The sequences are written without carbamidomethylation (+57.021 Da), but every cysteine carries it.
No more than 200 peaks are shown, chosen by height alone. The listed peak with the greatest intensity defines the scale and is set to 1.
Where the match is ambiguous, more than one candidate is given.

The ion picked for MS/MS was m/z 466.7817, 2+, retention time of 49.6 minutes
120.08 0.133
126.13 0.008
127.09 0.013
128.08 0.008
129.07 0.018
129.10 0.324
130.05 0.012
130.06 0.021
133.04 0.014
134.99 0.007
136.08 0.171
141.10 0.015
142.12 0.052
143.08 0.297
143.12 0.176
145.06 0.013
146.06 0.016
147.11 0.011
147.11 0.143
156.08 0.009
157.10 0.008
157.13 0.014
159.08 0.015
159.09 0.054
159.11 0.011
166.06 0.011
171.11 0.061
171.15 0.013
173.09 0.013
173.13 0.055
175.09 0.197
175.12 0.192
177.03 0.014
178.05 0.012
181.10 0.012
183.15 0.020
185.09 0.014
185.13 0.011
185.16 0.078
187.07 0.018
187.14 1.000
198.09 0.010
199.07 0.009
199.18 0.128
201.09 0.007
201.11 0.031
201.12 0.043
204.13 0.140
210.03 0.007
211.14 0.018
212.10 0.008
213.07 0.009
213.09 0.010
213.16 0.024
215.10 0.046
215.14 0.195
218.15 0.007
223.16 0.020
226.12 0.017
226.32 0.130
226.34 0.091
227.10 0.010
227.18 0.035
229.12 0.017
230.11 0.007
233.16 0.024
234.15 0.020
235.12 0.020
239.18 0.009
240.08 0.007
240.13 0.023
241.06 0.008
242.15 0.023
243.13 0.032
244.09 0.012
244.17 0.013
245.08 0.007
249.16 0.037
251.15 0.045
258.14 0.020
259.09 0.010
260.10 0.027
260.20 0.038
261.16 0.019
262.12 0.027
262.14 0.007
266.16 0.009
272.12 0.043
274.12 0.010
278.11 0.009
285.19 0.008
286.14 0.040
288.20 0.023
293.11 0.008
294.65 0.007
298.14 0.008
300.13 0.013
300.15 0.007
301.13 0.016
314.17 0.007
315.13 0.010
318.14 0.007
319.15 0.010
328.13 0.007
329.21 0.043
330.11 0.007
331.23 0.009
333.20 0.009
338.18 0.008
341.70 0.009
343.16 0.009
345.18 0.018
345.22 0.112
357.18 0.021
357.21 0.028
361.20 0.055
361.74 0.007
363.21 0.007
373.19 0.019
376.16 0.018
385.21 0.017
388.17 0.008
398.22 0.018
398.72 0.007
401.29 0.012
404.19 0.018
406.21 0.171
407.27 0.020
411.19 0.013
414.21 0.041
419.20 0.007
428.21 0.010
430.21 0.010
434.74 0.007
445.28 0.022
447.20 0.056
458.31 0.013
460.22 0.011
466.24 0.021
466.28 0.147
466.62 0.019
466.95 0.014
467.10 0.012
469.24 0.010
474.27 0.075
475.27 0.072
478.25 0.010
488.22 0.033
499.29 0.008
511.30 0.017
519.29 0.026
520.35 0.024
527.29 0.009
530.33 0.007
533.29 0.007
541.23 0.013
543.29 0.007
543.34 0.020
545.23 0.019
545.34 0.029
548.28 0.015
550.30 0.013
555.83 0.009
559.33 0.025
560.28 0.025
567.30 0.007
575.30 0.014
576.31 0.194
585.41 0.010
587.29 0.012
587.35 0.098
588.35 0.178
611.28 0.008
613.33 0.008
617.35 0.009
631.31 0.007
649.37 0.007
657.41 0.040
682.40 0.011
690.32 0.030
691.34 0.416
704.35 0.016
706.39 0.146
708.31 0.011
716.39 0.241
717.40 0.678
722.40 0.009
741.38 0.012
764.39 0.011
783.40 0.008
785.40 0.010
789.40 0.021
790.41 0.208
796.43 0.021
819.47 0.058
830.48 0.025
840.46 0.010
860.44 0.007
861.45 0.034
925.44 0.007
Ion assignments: 147.11: y1+ +K; 260.20: y2+ +I; 331.23: y3+ +A; 445.28: y4+ +N; 559.33: y5+ +N; 706.39: y6+ +F; 819.47: y7+ +L; 227.18: b2+ +IL; 129.10: y1-H2O+; 345.18: y6-NH3++; 199.18: a2+; 120.08: imm F
Interpretation: ILFNNAIK [fairly high]
Formula: C44H73N11O11
Monoisotopic mass: 931.5491 Da
Protein match: Asparagine synthetase [glutamine-hydrolyzing] (Asns, P49088)
Species: Rattus norvegicus
Neutral mass: 931.549 Da
Residues the ladder does not order: none
Apparently also in the isolation window: TIEIEGLR [z=2] - 175.12: y1+; 215.14: b2+; 288.20: y2+; 345.22: y3+; 474.27: y4+; 587.35: y5+; 716.39: y6+

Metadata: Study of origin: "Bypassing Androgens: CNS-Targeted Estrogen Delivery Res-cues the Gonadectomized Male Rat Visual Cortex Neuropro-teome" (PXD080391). In terms of species, the sample is from Rattus norvegicus. Sample details: strain: Brown Norway; material: visual cortex; treatment: orchiectomy. Proteins were digested with trypsin. The mass spectrometer was Orbitrap Exploris 480.